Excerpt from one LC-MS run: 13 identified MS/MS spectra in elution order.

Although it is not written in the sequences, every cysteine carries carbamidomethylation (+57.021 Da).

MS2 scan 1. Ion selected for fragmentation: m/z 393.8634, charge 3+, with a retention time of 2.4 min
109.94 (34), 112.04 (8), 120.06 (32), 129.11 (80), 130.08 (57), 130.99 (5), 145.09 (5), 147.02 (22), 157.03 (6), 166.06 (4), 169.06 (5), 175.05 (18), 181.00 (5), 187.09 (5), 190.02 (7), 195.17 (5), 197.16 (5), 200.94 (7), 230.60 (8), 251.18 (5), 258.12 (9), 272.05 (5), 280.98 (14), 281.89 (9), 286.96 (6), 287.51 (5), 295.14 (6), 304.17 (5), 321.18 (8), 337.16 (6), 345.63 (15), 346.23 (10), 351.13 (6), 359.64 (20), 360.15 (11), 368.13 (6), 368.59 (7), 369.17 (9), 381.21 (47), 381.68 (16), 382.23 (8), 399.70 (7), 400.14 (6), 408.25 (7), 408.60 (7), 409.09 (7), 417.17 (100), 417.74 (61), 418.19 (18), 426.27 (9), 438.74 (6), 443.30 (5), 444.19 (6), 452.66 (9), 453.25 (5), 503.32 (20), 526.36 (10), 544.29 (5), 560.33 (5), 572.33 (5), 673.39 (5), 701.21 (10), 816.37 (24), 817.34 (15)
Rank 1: KESMPSLMEK (fairly confident, 85%) or another sequence or form (doubtful, 15%)
Ions assigned:
- y1-H2O+, 129.11
- y1+, 147.02
- b2+, 258.12
- y5++, 304.17
- b8++ or y8-H2O++, 452.66
- y4-NH3+, 503.32
- y9++, 526.36

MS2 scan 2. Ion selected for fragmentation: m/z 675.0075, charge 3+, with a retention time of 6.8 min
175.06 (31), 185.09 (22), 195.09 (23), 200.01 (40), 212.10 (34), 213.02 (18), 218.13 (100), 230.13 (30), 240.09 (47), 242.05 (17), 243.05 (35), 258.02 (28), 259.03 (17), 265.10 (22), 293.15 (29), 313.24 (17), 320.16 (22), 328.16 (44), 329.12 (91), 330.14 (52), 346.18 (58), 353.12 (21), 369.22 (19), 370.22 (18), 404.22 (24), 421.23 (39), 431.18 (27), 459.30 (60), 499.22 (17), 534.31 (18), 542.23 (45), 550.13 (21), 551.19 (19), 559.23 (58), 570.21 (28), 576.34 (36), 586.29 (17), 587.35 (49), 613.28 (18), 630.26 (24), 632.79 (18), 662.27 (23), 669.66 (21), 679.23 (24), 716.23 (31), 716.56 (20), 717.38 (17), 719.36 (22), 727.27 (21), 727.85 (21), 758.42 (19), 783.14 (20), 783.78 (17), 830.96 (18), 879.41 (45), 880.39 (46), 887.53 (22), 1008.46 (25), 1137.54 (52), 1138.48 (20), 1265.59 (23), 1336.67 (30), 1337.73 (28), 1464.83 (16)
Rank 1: KTSNQKAQEEYEQIQAK (confident, 99%)
Ions assigned:
- b2-H2O+, 212.10
- y2+, 218.13
- b2+, 230.13
- y3-H2O+, 328.16
- y3-NH3+, 329.12
- y3+, 346.18
- b4+, 431.18
- y4+, 459.30
- b9-H2O++, 499.22
- b5-NH3+, 542.23
- b5+, 559.23
- y5+, 587.35
- y6+, 716.23
- b7+, 758.42
- b13++, 783.14
- y7+, 879.41
- y8+, 1008.46
- y9+, 1137.54
- y9+ isotope, 1138.48
- y10+, 1265.59
- y11+, 1336.67
- y11+ isotope, 1337.73
- y12+, 1464.83

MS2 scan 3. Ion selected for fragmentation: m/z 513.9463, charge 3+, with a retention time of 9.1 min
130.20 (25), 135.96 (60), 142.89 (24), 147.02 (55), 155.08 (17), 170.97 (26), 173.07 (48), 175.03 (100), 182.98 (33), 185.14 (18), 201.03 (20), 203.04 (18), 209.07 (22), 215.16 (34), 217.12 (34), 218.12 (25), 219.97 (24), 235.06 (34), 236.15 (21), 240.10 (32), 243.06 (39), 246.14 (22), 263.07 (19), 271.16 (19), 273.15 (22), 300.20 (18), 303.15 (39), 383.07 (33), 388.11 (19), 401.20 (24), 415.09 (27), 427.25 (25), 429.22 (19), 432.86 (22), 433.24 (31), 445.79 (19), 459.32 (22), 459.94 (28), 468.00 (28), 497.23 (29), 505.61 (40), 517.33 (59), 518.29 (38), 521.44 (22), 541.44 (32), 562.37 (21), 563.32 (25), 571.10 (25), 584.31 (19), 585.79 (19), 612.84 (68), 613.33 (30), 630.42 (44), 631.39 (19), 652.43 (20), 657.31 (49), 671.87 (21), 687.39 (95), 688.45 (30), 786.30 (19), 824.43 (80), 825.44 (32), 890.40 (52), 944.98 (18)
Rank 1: DSLGSKQHGITLQR (confident, 99%)
Ions assigned:
- y1+ or a2+, 175.03
- b2+, 203.04
- y2+, 303.15
- b8++, 427.25
- y4+, 517.33
- y10++, 584.31
- y11++, 612.84
- y5+, 630.42
- y5+ isotope, 631.39
- y6+, 687.39
- y6+ isotope, 688.45
- y7+, 824.43
- y7+ isotope, 825.44

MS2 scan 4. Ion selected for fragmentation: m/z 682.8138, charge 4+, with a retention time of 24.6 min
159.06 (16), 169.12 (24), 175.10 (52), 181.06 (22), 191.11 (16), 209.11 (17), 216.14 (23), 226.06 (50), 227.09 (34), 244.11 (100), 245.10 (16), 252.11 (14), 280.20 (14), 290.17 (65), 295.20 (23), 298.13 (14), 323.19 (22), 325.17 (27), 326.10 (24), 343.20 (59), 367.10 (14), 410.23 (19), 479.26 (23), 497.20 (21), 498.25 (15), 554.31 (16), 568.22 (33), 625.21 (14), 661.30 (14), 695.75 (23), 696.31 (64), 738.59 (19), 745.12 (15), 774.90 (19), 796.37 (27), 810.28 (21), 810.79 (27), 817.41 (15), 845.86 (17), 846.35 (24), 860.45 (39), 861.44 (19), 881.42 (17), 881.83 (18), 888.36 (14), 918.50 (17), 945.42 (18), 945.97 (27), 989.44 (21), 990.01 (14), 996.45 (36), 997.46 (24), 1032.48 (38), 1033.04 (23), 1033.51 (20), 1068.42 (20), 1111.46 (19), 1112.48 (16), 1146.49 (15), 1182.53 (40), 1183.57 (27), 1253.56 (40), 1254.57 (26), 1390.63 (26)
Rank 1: QDVPGPASSGAAAASAHAADWNKYDDR (confident, 99%)
Ions assigned:
- Imm-W, 159.06
- y1+, 175.10
- a2+, 216.14
- b2-H2O+, 226.06
- b2+, 244.11
- y2+, 290.17
- b3-H2O+, 325.17
- b3+, 343.20
- b5-H2O+, 479.26
- b5+, 497.20
- y4+, 568.22
- y5+, 696.31
- b17++, 738.59
- y13++, 774.90
- y24+++, 796.37
- y14++, 810.79
- y15++, 845.86
- y16++, 881.83
- y18++, 945.42
- y19++, 989.44
- y7+, 996.45
- y7+ isotope, 997.46
- y20++, 1032.48
- y21++, 1068.42
- y8+, 1111.46
- y8+ isotope, 1112.48
- y9+, 1182.53
- y9+ isotope, 1183.57
- y10+, 1253.56
- y10+ isotope, 1254.57
- y11+, 1390.63

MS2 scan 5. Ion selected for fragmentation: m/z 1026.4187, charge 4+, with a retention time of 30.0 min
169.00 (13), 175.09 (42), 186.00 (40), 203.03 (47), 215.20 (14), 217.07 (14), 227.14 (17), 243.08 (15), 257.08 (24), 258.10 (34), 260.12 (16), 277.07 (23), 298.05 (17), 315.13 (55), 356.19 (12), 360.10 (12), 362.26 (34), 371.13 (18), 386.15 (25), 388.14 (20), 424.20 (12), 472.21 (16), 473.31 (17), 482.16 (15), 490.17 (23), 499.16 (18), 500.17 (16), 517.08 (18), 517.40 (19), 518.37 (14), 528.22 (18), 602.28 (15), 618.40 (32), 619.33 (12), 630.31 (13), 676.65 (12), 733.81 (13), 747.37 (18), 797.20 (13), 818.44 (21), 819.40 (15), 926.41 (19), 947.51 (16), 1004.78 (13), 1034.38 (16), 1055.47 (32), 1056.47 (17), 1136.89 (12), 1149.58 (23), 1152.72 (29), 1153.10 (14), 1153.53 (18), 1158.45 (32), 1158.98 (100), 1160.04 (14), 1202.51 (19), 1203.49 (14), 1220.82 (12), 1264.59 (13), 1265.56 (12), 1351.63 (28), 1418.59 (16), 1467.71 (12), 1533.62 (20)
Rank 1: MAGQEIPEEGREVEEFSEDDDEDDSDDSEAEKQSQK (confident, 99%)
Ions assigned:
- a2+, 175.09
- b2+, 203.03
- y2-H2O+, 257.08
- b3+, 260.12
- y3+, 362.26
- b4-NH3+, 371.13
- b4+, 388.14
- y4-H2O+, 472.21
- y4+, 490.17
- b5-H2O+, 499.16
- b5+, 517.08
- a6+, 602.28
- y5+, 618.40
- y5+ isotope, 619.33
- b6+, 630.31
- y13++, 733.81
- y6+, 747.37
- y7+, 818.44
- y7+ isotope, 819.40
- y8+, 947.51
- y9+ or y27-H2O+++, 1034.38
- y20++, 1136.89
- y10+, 1149.58
- y30+++, 1158.45
- y11+, 1264.59
- y11+ isotope, 1265.56
- y12+, 1351.63

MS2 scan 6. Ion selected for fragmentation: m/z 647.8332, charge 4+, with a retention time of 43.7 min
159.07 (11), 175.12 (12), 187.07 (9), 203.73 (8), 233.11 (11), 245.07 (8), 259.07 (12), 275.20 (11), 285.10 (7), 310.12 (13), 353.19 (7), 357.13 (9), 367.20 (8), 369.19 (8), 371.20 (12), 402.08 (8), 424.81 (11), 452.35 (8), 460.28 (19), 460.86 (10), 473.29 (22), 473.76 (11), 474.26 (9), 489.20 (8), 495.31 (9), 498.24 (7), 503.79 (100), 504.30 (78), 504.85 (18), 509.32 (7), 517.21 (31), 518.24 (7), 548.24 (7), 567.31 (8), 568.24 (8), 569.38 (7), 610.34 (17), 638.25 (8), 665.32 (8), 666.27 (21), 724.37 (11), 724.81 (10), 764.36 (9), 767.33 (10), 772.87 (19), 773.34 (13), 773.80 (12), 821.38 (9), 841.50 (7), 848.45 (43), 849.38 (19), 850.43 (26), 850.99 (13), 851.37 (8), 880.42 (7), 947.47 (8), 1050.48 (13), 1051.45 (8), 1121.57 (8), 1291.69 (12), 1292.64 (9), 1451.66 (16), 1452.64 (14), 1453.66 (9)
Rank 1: VRKYWDVPPPGFEHITPMQYK (confident, 99%)
Ions assigned:
- Imm-W, 159.07
- y4++, 285.10
- y2+, 310.12
- b5++ or b3-NH3+, 367.20
- b6++, 424.81
- y8++, 509.32
- y14+++, 548.24
- y10-H2O++, 638.25
- y5+, 666.27
- y12++, 724.37
- y6+, 767.33
- y13++, 772.87
- y14++, 821.38
- b6+, 848.45
- b6+ isotope, 849.38
- y7+, 880.42
- b7+, 947.47

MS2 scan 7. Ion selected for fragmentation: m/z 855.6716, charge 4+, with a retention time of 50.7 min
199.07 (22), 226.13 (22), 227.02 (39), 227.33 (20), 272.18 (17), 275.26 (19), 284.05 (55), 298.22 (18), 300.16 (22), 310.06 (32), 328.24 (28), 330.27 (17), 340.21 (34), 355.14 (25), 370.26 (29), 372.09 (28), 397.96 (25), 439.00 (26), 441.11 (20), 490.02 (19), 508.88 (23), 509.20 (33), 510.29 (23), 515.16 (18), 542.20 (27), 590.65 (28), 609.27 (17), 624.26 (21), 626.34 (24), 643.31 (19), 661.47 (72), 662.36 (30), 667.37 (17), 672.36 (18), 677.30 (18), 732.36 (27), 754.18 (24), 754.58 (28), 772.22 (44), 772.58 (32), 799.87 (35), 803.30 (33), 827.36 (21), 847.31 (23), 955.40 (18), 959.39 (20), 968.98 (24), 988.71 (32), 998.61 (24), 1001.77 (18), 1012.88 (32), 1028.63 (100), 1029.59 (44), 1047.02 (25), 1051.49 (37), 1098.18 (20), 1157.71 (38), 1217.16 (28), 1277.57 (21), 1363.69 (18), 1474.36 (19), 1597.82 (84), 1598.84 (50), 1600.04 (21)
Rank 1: QQDATVEPETEVVGPELPDDLEPQAAPTSTKK (fairly confident, 90%)
Ions assigned:
- y2+, 275.26
- b3-NH3+, 355.14
- b3+, 372.09
- y10++, 515.16
- b6-NH3+, 626.34
- b6+, 643.31
- y6+, 661.47
- y6+ isotope, 662.36
- y7+, 732.36
- b7+, 772.22
- y8+, 803.30
- y18++, 968.98
- y19-H2O++, 988.71
- b9+, 998.61
- y10+, 1028.63
- y10+ isotope, 1029.59
- y20++, 1047.02
- y31+++, 1098.18
- y11+, 1157.71
- y15+, 1597.82
- y15+ isotope, 1598.84

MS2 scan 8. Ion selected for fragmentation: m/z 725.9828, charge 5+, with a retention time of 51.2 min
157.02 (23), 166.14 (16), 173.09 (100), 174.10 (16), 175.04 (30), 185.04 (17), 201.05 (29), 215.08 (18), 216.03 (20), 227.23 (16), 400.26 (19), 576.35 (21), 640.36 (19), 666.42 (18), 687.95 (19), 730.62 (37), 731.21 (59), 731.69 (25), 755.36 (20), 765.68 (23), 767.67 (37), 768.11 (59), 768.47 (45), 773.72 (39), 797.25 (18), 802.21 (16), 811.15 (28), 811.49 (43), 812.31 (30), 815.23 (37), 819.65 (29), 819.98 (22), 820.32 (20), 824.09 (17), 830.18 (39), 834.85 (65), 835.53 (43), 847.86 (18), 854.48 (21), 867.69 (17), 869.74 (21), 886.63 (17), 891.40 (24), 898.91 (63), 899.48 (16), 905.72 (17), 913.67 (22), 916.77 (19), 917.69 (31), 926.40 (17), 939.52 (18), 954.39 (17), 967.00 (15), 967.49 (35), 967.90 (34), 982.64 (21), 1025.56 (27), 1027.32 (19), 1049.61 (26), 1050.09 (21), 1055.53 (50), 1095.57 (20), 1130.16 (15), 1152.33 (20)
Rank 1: VGDKLLEVNGVALQGAEHHEAVEALRGAGTAVQMR (fairly confident, 90%)
Ions assigned:
- b2+, 157.02
- y1+, 175.04
- b4+, 400.26
- b7+, 755.36
- y15++, 765.68
- y22+++, 773.72
- y23+++, 811.49
- y16++, 830.18
- y24+++, 834.85
- b17++, 847.86
- b8+, 854.48
- y17++, 898.91
- y18++, 967.49
- b10+, 1025.56
- y21++, 1095.57

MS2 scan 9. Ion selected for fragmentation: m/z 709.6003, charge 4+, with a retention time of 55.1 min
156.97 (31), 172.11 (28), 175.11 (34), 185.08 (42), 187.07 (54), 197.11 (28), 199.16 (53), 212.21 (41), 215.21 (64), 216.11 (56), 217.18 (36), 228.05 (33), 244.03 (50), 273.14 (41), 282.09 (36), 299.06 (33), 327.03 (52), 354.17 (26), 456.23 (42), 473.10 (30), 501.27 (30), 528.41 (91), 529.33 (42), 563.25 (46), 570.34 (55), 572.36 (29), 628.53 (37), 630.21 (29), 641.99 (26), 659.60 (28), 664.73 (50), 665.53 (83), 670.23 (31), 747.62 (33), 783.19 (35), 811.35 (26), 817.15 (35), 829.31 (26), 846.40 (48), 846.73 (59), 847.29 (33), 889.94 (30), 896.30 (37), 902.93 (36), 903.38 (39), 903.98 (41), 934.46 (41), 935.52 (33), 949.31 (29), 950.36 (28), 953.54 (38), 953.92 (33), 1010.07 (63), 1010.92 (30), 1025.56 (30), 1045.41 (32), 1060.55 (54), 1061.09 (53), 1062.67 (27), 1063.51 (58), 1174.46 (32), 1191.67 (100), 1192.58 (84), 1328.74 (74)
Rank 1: TNGAENETLTLAEYHEQEEIFKLR (confident, 99%)
Ions assigned:
- y1+, 175.11
- b3+, 273.14
- b5+, 473.10
- y4+, 563.25
- y15-H2O+++, 630.21
- y5-NH3+, 659.60
- y12++, 811.35
- b8+, 817.15
- y13++, 846.73
- y14++, 903.38
- y7+, 934.46
- y15++, 953.54
- y16++, 1010.07
- y17++, 1060.55
- y8+, 1062.67
- y9+, 1191.67
- y9+ isotope, 1192.58
- y10+, 1328.74

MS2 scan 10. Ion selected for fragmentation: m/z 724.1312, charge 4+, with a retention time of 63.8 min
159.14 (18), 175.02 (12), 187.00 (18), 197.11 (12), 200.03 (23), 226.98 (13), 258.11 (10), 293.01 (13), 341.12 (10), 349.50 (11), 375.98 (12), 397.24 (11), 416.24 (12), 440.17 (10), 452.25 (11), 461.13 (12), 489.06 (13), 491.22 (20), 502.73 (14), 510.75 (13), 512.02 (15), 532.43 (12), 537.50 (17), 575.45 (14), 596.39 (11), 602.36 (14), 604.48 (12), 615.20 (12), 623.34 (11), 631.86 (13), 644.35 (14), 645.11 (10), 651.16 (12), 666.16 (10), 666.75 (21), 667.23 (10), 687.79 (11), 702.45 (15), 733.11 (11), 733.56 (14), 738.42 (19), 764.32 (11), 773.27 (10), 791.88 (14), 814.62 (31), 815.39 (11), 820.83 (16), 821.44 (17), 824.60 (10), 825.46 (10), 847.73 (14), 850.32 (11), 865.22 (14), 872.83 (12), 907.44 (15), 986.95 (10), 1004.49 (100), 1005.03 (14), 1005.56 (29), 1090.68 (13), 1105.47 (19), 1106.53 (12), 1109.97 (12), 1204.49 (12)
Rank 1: HKVGQDLLAQLEAANSLTPSSELTSQR (fairly confident, 90%)
Ions assigned:
- y1+, 175.02
- y4+, 491.22
- y9++, 502.73
- b11++, 602.36
- y5+, 604.48
- b13++, 702.45
- y8+, 907.44
- y9+, 1004.49
- b10+, 1090.68
- y10+, 1105.47
- y10+ isotope, 1106.53

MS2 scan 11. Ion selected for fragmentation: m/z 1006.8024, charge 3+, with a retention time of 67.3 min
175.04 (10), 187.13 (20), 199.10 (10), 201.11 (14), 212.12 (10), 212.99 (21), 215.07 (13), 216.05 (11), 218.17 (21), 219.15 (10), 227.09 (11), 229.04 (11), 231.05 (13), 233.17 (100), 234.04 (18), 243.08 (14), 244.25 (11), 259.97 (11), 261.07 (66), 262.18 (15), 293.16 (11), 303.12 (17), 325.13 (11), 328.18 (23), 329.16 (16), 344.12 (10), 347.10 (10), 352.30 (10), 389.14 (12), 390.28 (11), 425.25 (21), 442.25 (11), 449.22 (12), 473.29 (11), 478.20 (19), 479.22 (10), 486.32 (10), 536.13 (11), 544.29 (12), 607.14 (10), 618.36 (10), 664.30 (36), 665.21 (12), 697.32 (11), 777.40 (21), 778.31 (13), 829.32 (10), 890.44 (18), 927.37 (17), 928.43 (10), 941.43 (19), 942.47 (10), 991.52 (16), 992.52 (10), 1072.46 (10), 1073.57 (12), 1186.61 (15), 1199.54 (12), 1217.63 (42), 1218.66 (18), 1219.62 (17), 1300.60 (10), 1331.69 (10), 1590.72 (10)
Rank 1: FLETYCVEEEKTSANPETLLGEMEAK (confident, 99%)
Ions assigned:
- y2-NH3+, 201.11
- y2+, 218.17
- a2+, 233.17
- b2-H2O+, 243.08
- b2+, 261.07
- y3+, 347.10
- b4-H2O+, 473.29
- y4+, 478.20
- y5+, 607.14
- y6+, 664.30
- y6+ isotope, 665.21
- y7+, 777.40
- y7+ isotope, 778.31
- y8+, 890.44
- y9+, 991.52
- y9+ isotope, 992.52
- y11+, 1217.63
- y11+ isotope, 1218.66
- b10+, 1300.60
- y12+, 1331.69
- y15+, 1590.72

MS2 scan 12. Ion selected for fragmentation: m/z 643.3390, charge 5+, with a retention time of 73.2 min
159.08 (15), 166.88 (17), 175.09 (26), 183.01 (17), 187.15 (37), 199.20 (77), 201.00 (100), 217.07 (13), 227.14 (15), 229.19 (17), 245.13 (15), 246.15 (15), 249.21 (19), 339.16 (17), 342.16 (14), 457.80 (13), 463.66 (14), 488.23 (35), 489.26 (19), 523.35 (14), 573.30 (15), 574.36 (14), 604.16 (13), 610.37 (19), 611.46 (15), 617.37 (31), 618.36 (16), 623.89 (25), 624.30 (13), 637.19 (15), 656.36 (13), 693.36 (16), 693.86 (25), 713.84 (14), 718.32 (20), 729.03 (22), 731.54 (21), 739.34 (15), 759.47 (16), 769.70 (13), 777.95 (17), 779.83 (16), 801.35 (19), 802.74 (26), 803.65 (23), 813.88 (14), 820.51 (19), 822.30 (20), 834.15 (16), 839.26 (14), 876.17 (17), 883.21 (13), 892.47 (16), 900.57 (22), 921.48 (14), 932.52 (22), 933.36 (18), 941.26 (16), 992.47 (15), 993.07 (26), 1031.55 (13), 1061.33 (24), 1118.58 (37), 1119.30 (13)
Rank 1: LLDIDETEYHADGGKVPIKWMALESILR (confident, 99%)
Ions assigned:
- Imm-W, 159.08
- y1+, 175.09
- a2+, 199.20
- b2+, 227.14
- b3+, 342.16
- y4+, 488.23
- y5+, 617.37
- y5+ isotope, 618.36
- y10++, 623.89
- y12++, 729.03
- y7+, 801.35
- b15-H2O++, 820.51
- y8+, 932.52
- y18++, 992.47
- y19++, 1061.33
- y9+, 1118.58

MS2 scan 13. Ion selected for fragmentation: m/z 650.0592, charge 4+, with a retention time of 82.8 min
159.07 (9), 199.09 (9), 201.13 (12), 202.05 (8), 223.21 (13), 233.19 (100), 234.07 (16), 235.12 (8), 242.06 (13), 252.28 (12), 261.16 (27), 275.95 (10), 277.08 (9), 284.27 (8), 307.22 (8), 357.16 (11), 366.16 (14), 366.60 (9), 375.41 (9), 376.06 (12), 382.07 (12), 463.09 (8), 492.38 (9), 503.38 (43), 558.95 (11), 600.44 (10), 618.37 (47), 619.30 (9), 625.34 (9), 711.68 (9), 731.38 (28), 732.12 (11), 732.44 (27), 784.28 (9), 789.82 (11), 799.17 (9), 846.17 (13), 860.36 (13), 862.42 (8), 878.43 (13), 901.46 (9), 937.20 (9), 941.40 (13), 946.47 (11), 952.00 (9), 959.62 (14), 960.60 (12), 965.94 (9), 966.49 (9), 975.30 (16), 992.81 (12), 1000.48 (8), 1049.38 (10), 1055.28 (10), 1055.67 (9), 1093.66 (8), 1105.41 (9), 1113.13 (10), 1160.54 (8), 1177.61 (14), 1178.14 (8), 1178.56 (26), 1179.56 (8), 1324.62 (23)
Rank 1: FLLDCGWDEHFSMDIIDSLRK (confident, 99%)
Ions assigned:
- Imm-W, 159.07
- a2+, 233.19
- y4++, 252.28
- b2+, 261.16
- y4+, 503.38
- y5+, 618.37
- y5+ isotope, 619.30
- y6+ or y12++, 731.38
- y15++, 946.47
- y8+, 959.62
- y16++, 975.30
- y17++, 1055.28
- y10+, 1177.61
- y11+, 1324.62

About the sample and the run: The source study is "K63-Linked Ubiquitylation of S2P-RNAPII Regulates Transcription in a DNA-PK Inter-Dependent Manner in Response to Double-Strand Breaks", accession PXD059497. Sample from Homo sapiens. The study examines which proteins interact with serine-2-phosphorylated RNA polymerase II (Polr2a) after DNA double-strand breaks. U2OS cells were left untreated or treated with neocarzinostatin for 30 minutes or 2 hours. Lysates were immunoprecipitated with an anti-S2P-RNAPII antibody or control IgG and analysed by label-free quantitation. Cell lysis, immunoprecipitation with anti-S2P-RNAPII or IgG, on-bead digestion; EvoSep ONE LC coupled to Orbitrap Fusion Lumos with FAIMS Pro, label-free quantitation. The sample: strain: U2OS; material: cell lysate immunoprecipitate; treatment: neocarzinostatin; time: 30 min; antibody: S2P-RNAPII; extract: immunoprecipitation, on-bead digestion. Digestion was done with trypsin. Which instrument and fragmentation? Orbitrap Fusion Lumos and HCD. MS2 resolution: low (0.5 m/z tolerance).